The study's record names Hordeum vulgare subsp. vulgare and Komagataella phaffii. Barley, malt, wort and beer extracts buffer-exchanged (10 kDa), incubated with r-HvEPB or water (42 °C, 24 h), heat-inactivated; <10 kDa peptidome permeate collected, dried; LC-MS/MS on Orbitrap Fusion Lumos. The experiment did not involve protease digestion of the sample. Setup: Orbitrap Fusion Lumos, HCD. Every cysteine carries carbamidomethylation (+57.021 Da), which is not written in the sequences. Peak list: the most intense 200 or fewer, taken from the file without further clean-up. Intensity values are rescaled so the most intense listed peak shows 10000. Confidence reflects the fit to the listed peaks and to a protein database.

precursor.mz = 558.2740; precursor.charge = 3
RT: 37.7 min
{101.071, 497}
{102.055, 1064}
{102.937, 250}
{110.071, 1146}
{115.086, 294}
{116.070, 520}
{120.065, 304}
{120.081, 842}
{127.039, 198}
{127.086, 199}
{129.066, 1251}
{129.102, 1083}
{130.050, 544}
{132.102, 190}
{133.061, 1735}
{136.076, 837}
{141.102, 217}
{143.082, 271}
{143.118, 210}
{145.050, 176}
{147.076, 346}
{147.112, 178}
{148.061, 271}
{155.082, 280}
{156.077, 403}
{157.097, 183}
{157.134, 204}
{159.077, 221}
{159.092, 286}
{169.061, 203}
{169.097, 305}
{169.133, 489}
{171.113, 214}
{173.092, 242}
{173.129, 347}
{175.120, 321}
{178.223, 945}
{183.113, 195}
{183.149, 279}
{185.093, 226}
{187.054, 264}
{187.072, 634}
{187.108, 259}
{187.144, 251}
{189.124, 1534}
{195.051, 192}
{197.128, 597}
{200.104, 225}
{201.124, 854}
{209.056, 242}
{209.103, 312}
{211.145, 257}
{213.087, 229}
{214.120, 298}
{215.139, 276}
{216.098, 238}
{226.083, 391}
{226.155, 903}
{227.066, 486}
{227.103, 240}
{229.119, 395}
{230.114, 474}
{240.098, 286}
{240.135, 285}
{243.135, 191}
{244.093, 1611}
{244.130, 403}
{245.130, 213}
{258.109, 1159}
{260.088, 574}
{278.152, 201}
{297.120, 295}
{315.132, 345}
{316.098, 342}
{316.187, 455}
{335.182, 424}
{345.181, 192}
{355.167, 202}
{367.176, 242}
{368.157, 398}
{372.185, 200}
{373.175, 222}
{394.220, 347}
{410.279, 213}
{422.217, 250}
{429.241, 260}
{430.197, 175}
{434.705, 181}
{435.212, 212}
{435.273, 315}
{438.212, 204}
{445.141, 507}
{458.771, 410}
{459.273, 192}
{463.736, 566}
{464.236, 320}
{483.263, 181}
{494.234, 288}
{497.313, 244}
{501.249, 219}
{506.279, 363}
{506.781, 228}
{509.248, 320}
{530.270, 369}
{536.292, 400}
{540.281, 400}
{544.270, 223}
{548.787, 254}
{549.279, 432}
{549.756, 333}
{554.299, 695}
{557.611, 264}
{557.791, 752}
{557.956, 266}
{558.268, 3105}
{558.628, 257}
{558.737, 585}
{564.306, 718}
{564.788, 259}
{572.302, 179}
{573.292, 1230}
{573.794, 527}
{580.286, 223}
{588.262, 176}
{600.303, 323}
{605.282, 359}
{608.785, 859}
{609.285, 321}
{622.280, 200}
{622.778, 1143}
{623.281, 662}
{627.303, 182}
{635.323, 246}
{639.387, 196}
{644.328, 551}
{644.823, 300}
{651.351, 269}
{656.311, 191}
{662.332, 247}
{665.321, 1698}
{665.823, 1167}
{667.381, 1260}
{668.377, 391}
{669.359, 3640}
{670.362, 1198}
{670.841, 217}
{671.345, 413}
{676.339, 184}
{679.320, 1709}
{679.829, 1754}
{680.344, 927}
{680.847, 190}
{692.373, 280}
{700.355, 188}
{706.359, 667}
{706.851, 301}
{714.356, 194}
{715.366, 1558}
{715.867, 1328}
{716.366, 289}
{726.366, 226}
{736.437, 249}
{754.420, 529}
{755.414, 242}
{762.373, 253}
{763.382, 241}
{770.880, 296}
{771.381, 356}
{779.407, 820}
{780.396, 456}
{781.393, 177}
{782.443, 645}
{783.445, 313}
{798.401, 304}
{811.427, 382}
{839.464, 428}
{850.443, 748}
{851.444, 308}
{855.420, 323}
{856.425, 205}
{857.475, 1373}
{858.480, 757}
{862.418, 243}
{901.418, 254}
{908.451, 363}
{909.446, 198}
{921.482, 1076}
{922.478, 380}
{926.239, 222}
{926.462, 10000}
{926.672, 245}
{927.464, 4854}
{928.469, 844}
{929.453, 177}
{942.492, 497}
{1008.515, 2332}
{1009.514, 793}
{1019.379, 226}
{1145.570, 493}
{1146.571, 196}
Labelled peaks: [(175.120, "y(1) +R"), (435.273, "y(3) +IF"), (692.373, "y(5) +QE"), (779.407, "y(6) +S"), (850.443, "y(7) +A"), (921.482, "y(8) +A"), (1008.515, "y(9) +S"), (1145.570, "y(10) +H"), (573.292, "y(10)++"), (644.328, "y(12)++ +AA"), (715.366, "y(14)++ +AA"), (244.093, "b(2) +DQ"), (315.132, "b(3) +A"), (762.373, "y(6)-NH3"), (600.303, "y(11)-NH3++"), (635.323, "y(12)-H2O++"), (670.841, "y(13)-H2O++"), (706.359, "y(14)-H2O++"), (706.851, "y(14)-NH3++"), (770.880, "y(15)-NH3++"), (226.083, "b(2)-H2O"), (227.066, "b(2)-NH3"), (297.120, "b(3)-H2O"), (368.157, "b(4)-H2O"), (216.098, "a(2)"), (214.120, "internal AAA"), (230.114, "internal SAA"), (367.176, "internal AAHS"), (101.071, "imm. Q"), (102.055, "imm. E"), (110.071, "imm. H"), (120.081, "imm. F"), (573.794, "y(10)++ isotope"), (715.867, "y(14)++ isotope"), (716.366, "y(14)++ 2nd isotope"), (763.382, "y(6)-NH3 isotope"), (771.381, "y(15)-NH3++ isotope"), (851.444, "y(7) isotope"), (922.478, "y(8) isotope"), (1009.514, "y(9) isotope"), (1146.571, "y(10) isotope")]
What it could be:
* DQAAAAHSAASQEIFR - high
Molecular formula: C70H109N23O25 | Calculated mass: 1671.7965 Da | Protein match: DUF7733 domain-containing protein (LOC123430205, A0A8I6WUM9) | Residues: 86-101 | Species: Hordeum vulgare